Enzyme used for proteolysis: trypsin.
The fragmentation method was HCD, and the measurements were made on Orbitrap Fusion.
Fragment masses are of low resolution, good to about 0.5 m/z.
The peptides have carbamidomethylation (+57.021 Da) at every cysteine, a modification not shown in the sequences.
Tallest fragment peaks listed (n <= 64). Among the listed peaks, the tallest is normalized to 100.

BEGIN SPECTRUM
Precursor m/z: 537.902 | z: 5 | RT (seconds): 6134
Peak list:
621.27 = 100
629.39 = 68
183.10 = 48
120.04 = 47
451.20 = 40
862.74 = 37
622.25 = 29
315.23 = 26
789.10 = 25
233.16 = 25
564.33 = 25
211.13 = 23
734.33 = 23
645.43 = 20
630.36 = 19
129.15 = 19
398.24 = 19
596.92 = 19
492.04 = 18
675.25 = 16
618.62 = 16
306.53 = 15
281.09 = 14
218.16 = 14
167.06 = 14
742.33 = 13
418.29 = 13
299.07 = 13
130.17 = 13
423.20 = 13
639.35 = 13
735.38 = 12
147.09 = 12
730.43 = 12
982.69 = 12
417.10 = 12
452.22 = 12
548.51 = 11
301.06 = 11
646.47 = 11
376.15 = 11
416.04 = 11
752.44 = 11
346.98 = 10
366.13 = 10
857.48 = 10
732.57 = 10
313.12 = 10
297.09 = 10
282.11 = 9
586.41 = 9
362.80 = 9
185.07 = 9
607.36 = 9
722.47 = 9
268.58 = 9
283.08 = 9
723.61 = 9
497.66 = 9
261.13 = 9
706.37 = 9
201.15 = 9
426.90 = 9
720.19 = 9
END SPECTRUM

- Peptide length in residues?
  The peptide has 24 residues.

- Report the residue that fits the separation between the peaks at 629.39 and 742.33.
  Between the peaks lies a gap of 112.94, matching leucine or isoleucine (L/I), for which the residue mass is 113.08.

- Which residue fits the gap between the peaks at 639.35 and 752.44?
  Taking the difference yields 113.09, in agreement with leucine or isoleucine (L/I), residue mass 113.08.

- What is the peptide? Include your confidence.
  EMAHIGLPIFLDLKLHDIPNTVAK
Reliability: very strong, 99%

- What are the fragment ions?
  - b6-H2O, 621.27
- y6, 629.39
- imm F, 120.04
- b4-H2O, 451.20
- y15 2+, 862.74
- b6-H2O 13C, 622.25
- y14 2+, 789.10
- a2, 233.16
- b5-H2O, 564.33
- y6 13C, 630.36
- y1-H2O, 129.15
- y12 2+, 675.25
- y2, 218.16
- y7, 742.33
- y4, 418.29
- b6, 639.35
- y1, 147.09
- b4-H2O 13C, 452.22
- b7, 752.44
- y8, 857.48
- y13 2+, 732.57
- b2, 261.13

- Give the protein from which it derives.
  Orotidine 5'-phosphate decarboxylase (pyrF, A0ABU5LKY0, Sphingomonas sanguinis), residues 48 to 71.

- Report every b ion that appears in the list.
  b2, b6 and b7.

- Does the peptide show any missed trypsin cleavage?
  The enzyme failed to cut after K14, giving a count of 1.

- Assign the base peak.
  The peak at m/z 621.27 is b6-H2O: the first 6 residues (EMAHIG), charge 1+ after loss of water.